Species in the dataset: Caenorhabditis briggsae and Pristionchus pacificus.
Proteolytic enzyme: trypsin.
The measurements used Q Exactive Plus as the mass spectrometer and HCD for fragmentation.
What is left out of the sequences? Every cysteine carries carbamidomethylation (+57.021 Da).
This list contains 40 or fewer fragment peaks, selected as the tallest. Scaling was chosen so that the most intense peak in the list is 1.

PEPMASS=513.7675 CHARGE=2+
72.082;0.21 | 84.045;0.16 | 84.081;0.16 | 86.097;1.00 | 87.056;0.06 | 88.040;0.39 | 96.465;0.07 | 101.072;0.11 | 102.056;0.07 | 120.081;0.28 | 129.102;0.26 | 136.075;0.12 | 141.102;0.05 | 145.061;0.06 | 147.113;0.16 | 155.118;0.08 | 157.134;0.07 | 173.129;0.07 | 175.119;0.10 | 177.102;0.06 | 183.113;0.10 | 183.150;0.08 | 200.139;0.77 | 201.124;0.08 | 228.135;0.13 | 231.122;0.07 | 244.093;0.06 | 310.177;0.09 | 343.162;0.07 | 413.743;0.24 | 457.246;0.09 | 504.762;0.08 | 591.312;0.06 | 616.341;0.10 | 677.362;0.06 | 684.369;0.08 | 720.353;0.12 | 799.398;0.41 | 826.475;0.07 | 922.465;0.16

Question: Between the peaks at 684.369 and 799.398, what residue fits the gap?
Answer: The step is 115.029; aspartate (D) has residue mass 115.027 and matches it.

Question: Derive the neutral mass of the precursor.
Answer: 1025.520 Da, from (m/z − 1.00728) × 2.

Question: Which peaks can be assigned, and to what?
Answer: 147.113: y1 | 310.177: y2 | 457.246: y3 | 684.369: y5 | 799.398: y6 | 228.135: b2 | 343.162: b3 | 129.102: y1-H2O | 87.056: a1 | 200.139: a2 | 504.762: parent-H2O²⁺ | 244.093: int. DQ | 72.082: immonium V | 84.045: immonium Q-NH3 | 84.081: immonium K-NH3 | 86.097: immonium L/I | 88.040: immonium D | 101.072: immonium Q | 120.081: immonium F | 136.075: immonium Y

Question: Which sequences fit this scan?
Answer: NIDQVFYK, confident, 98%